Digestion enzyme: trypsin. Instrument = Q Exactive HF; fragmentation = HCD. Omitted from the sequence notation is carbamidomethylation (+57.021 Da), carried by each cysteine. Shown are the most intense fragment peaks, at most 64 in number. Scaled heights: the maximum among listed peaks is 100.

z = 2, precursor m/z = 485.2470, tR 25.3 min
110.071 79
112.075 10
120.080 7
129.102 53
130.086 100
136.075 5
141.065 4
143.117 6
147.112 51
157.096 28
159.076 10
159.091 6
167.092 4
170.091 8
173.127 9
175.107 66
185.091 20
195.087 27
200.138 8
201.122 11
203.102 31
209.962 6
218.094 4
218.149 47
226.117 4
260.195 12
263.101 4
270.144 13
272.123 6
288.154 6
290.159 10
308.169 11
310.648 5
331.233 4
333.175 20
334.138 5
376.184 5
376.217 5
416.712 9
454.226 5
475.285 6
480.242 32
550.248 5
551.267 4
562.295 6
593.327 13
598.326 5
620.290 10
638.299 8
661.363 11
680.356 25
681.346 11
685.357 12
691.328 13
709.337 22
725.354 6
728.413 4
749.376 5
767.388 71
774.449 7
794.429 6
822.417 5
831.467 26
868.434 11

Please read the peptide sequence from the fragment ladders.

For precursor m/z 485.2470 and charge 2+: neutral mass 968.479 Da.

The y ladder begins at 19.018 (water plus a proton) and is read from the C-terminus:
y1 147.112: +128.094 = K
y2 218.149: +71.037 = A
y3 333.175: +115.026 = D
y4 480.242: +147.067 = F
y5 593.327: +113.085 = L/I
y6 680.356: +87.029 = S
y7 767.388: +87.032 = S
y8 868.434: +101.046 = T
MH+ minus the last y ion: 101.05 = T

Peptide: TTSSIFDAK | calculated mass: 968.481 Da. The ladders do not distinguish L from I.

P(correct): 99%
Fragment ions:
- 120.08: Imm-F
- 129.10: y1-H2O
- 130.09: y1-NH3
- 147.11: y1
- 175.11: a2
- 185.09: b2-H2O
- 200.14: y2-H2O
- 201.12: y2-NH3
- 203.10: b2
- 218.15: y2
- 263.10: int. FD
- 270.14: int. SSI-H2O
- 272.12: b3-H2O
- 288.15: int. SSI
- 333.18: y3
- 334.14: int. FDA
- 376.18: int. IFD
- 480.24: y4
- 593.33: y5
- 680.36: y6
- 749.38: y7-H2O
- 767.39: y7
- 868.43: y8